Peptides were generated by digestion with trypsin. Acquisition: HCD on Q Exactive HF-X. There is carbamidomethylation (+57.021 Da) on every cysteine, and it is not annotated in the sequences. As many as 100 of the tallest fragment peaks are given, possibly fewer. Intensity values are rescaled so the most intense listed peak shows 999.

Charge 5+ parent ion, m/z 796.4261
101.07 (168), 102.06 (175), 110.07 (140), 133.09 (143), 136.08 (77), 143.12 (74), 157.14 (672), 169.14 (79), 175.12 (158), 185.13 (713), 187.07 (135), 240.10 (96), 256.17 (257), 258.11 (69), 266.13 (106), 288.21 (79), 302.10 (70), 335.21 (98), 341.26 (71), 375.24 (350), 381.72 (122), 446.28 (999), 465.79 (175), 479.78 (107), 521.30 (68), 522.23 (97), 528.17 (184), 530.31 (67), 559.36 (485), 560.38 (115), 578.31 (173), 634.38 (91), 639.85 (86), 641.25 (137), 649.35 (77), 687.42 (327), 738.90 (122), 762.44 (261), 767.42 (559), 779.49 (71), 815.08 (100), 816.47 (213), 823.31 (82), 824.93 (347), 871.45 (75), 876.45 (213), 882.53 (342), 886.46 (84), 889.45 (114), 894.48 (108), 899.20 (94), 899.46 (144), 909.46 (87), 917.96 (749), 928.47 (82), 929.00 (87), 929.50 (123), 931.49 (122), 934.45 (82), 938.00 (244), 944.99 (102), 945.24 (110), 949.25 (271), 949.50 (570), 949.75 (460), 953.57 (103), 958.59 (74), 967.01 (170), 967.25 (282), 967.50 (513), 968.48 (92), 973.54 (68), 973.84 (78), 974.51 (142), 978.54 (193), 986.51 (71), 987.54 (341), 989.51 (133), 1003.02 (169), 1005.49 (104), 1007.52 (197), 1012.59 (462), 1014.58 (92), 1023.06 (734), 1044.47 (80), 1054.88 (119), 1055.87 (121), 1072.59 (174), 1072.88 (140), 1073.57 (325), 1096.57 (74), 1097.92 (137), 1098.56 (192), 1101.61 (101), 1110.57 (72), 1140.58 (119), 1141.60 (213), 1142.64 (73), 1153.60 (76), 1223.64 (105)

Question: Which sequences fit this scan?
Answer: LAAIQHQPVTYVLTHDSVAVGEDGPTHEPVEQLASLR - 99%

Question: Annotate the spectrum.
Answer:
- y4, 446.28
- y17²⁺, 917.96
- b19²⁺, 1023.06
- b2, 185.13
- a2, 157.14
- y14²⁺, 767.42
- y18²⁺, 967.50
- y5, 559.36
- y9, 1012.59
- y3, 375.24
- y15²⁺, 824.93
- b18²⁺, 987.54
- y6, 687.42
- b7, 762.44
- b3, 256.17
- b17²⁺, 938.00
- y7, 816.47
- y28³⁺, 1007.52
- b18-H2O²⁺, 978.54
- imm E, 102.06
- b20²⁺, 1072.59
- y19²⁺, 1003.02
- imm Q, 101.07
- y1, 175.12
- imm H, 110.07
- int(GE), 187.07
- b28³⁺, 989.51
- b17-NH3²⁺, 929.50
- y13²⁺, 738.90
- b7²⁺, 381.72
- b30³⁺, 1054.88
- b32³⁺, 1140.58
- y16²⁺, 889.45
- b9²⁺, 479.78
- int(QH), 266.13
- y23³⁺, 815.08
- y6-H2O²⁺, 335.21
- int(EQ-H2O), 240.10
- b6, 634.38
- y17-NH3²⁺, 909.46
- b17-H2O²⁺, 929.00
- y11²⁺, 639.85
- y25³⁺, 886.46
- y2, 288.21
- y27³⁺, 973.84
- imm Y, 136.08
- int(GED), 302.10
- int(EQ), 258.11
- b10-H2O²⁺, 521.30
- b10²⁺, 530.31

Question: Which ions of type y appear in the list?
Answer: y1, y2, y3, y4, y5, y6, y7, y9, y11, y13, y14, y15, y16, y17, y18, y19, y23, y25, y27 and y28.